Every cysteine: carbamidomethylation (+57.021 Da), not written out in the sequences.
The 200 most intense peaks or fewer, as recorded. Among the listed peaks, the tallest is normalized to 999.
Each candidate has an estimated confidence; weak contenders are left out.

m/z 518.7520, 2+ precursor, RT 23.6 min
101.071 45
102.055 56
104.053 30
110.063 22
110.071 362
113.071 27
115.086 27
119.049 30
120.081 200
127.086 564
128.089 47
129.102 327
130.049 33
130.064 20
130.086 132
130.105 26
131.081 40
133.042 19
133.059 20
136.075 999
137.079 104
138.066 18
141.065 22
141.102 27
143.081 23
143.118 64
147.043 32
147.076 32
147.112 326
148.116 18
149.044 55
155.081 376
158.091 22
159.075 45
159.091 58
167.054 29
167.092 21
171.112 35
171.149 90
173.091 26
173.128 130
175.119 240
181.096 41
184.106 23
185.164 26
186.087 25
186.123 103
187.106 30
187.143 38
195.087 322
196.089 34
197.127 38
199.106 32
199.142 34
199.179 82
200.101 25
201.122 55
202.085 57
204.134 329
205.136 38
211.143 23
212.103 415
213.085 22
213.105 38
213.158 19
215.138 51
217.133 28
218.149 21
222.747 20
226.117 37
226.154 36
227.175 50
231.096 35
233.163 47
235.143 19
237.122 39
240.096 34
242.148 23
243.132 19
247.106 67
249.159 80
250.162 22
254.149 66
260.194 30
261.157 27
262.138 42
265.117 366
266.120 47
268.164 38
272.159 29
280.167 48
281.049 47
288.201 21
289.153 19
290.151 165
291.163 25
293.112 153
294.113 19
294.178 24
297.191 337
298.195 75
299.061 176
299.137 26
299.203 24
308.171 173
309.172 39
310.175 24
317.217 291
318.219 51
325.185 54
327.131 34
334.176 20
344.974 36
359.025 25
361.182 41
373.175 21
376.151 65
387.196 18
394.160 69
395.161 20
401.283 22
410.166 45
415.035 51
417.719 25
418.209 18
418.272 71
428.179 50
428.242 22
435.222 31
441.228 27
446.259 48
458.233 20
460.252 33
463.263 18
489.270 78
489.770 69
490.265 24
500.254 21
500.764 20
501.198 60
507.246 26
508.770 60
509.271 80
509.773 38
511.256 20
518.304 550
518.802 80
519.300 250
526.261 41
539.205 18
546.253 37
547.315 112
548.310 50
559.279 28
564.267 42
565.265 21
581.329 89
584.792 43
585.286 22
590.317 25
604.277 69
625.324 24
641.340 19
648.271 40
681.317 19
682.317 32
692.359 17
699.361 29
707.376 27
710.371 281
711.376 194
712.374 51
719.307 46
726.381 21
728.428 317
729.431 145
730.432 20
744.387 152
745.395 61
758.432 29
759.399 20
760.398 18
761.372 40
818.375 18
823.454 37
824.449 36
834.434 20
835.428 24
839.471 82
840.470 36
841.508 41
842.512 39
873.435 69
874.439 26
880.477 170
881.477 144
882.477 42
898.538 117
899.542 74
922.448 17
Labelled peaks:
147.112  y1+
204.134  y2+
317.217  y3+
581.329  y5+
744.387  y6+
873.435  y7+
293.112  b2+
129.102  y1-H2O+
130.086  y1-NH3+
186.123  y2-H2O+
187.106  y2-NH3+
201.122  y4-NH3++
726.381  y6-H2O+
265.117  a2+
428.179  a3+
254.149  int(TLG-H2O)
272.159  int(TLG)
435.222  int(YTLG)
102.055  imm(E)
136.075  imm(Y)
137.079  imm(Y) isotope
148.116  y1+ isotope
205.136  y2+ isotope
266.120  a2+ isotope
294.113  b2+ isotope
318.219  y3+ isotope
745.395  y6+ isotope
874.439  y7+ isotope
Interpretation: YEYYTLGK [secure]
Modifications: none
Elemental formula: C50H69N9O15
Calculated mass: 1035.4913 Da
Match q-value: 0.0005
Residues the ladder does not order: Y4-T5

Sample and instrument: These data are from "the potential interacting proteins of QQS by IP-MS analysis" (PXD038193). Derived from Arabidopsis thaliana. Sample details: material: anthers; time: flower stage 12-15; genotype: wild type; extract: anti-FLAG immunoprecipitation. Proteolytic enzyme: trypsin. Spectra were recorded on LTQ using HCD fragmentation.